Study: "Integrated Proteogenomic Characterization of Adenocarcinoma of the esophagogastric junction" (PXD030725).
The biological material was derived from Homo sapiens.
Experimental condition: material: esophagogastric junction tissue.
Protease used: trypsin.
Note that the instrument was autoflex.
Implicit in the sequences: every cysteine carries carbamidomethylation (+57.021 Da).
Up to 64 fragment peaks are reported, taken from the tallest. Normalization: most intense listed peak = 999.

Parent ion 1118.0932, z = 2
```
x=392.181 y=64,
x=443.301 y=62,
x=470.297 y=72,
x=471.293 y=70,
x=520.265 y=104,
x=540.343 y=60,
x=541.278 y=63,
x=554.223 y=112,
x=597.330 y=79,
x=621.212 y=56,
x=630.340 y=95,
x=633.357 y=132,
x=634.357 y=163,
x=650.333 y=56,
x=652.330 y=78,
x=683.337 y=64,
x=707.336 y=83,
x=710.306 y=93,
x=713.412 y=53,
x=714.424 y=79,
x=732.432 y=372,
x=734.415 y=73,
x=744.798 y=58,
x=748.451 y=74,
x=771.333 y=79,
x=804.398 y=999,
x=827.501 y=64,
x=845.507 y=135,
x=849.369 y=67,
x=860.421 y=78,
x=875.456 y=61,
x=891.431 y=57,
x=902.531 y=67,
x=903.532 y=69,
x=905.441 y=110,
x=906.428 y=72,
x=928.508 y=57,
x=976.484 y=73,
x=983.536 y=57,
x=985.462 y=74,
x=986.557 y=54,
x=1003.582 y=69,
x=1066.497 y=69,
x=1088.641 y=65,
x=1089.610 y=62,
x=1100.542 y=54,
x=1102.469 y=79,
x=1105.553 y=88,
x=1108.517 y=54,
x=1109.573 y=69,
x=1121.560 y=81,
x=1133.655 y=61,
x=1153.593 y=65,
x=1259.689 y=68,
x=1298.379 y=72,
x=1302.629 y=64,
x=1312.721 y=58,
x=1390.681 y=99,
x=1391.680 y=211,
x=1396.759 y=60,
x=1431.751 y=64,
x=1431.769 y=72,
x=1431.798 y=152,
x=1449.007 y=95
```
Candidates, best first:
- SLIVGYVIGTQQATPGPAYSGR (high, 99%)
PTMs: none
Molecular formula: C100H159N27O31
Theoretical neutral mass: 2234.1695 Da
Explained intensity: 45%
Backbone bonds with an ion: 11 of 21
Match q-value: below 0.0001
Protein match: Cell adhesion molecule CEACAM6 (CEACAM6, P40199)
Termini: one end was not made by the enzyme
Peak identities: 650.33 = y6+ | 707.34 = y7+ +G | 804.40 = y8+ +P | 905.44 = y9+ +T | 976.48 = y10+ +A | 1390.68 = y14+ | 470.30 = b5+ | 633.36 = b6+ +Y | 732.43 = b7+ +V | 845.51 = b8+ +I | 902.53 = b9+ +G | 1003.58 = b10+ +T | 1259.69 = b12+ +QQ | 1431.80 = b14+ +AT | 714.42 = b7-H2O+ | 827.50 = b8-H2O+ | 1312.72 = b13-H2O+ | 1109.57 = parent-NH3++ | 903.53 = b9+ isotope